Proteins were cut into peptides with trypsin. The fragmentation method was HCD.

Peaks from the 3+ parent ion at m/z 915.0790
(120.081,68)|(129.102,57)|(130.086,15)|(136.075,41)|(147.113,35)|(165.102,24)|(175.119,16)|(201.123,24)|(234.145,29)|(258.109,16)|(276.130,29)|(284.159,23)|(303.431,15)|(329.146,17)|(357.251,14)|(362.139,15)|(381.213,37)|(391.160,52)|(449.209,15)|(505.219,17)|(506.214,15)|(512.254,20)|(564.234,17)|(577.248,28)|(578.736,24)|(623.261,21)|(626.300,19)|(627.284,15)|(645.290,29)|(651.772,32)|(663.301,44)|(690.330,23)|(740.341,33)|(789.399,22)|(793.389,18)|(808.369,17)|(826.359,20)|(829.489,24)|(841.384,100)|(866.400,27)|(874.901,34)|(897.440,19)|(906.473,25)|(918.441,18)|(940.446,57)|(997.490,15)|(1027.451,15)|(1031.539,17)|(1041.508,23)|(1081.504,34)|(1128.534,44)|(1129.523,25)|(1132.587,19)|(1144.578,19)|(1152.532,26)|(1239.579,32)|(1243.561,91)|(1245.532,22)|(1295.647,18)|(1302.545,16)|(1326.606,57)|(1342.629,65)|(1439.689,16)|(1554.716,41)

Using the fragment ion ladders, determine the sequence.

The precursor at m/z 915.0790, charge 3+, has a neutral mass of 2742.215 Da.

y ladder, read from the C-terminal end, beginning with water plus a proton (19.018):
y1 147.113: +128.095 = K
y2 234.145: +87.032 = S
y3 381.213: +147.068 = F
y4 512.254: +131.041 = M
y5 626.300: +114.046 = N
y6 740.341: +114.041 = N
y7 841.384: +101.043 = T
y8 940.446: +99.062 = V
y9 1041.508: +101.062 = T
y10 1128.534: +87.026 = S
y11 1243.561: +115.027 = D
y12 1342.629: +99.068 = V
Mass difference, last y ion to MH+: 1400.59 = an unresolved gap

For the b series, read from the N-terminus and start from a proton (1.007):
b(n) 449.209: +448.202 = an unresolved gap
b(n) 564.234: +115.025 = D
b(n) 663.301: +99.067 = V
b(n) 826.359: +163.058 = Y
b(n) 1027.451: +201.092 = a gap that fits N + S (order open)
b(n) 1302.545: +275.094 = a gap that fits M(+15.99) + Q (order open)

Between the cleavages of b 1302.545 and y 1342.629, by the precursor mass: 99.06 = V

So far the sequence reads (448.202 Da)DVY(201.092 Da)(275.094 Da)VVDSTVTNNMFSK, with masses in place of the unread parts.

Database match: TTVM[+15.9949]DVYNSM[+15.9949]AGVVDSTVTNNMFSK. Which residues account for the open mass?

448.202 = TTVM[+15.9949] (calculated 448.199)
201.092 = NS (calculated 201.075)
275.094 = M[+15.9949]AG (calculated 275.094)
Total: 2742.219 Da calculated, 2742.215 Da from the precursor.

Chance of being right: 99%
Interpreted peaks: Imm-F 120.081 | y1-H2O 129.102 | y1-NH3 130.086 | Imm-Y 136.075 | y1 147.113 | int(TV) 201.123 | y2 234.145 | b3-H2O 284.159 | int(VM[+15.9949]D) 362.139 | y3 381.213 | b4 449.209 | y4 512.254 | b5 564.234 | y5 626.300 | b6-H2O 645.290 | b6 663.301 | y6 740.341 | b7 826.359 | y7 841.384 | y8 940.446 | b9 1027.451 | y9 1041.508 | y20-H2O++ 1081.504 | y10 1128.534 | y11 1243.561 | b12 1302.545 | y12 1342.629